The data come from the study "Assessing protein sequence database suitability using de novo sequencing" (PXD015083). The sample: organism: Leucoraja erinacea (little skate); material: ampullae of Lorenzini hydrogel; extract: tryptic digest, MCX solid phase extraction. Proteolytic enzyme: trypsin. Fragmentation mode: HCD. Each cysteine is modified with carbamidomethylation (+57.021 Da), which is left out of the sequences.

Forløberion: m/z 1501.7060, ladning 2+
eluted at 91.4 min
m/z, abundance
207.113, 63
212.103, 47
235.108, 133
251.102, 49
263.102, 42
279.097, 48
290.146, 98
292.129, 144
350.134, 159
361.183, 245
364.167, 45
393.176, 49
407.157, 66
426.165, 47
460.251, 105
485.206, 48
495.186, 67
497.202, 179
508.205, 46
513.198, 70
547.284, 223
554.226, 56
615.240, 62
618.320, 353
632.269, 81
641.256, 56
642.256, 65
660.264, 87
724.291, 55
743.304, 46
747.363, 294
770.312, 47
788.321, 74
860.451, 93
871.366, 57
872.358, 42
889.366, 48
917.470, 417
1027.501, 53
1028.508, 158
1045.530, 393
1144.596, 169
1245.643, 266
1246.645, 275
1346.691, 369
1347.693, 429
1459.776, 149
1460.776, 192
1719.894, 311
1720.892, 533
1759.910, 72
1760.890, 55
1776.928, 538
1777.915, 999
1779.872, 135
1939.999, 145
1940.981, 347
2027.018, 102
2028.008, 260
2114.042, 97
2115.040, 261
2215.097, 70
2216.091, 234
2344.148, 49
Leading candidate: FSFDYQTSSYGPYLTTVQGLEASVADR
Confidence: very strong
Modifications: none | Error: -0.2 ppm | Intensity explained: 71% | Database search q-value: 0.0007 | Residues whose order the peaks leave open: F1-S2, F3-D4, S9-Y10, P12-Y13, D26-R27
Matched peaks:
mz,ion
1776.928,y17
1720.892,y16 isotope
1347.693,y13 isotope
917.470,y9
1045.530,y10
1346.691,y13
618.320,y6
1719.894,y16
747.363,y7
1246.645,y12 isotope
1245.643,y12
361.183,y3
547.284,y5
1460.776,y14 isotope
497.202,b4
1144.596,y11
350.134,internal-SFD
1028.508,y10-NH3
1459.776,y14
292.129,internal-YQ
235.108,b2
460.251,y4
2027.018,y19
290.146,y2
2114.042,y20
860.451,y8
660.264,b5
632.269,a5
788.321,b6
2215.097,y21
513.198,internal-SFDY
407.157,internal-DYQ
642.256,b5-H2O
207.113,a2
871.366,b7-H2O
554.226,internal-FDYQ
393.176,internal-YQT
251.102,internal-SY
889.366,b7
279.097,internal-DY
426.165,internal-FDY
770.312,b6-H2O
508.205,internal-DYQT
364.167,b3-H2O
263.102,internal-FD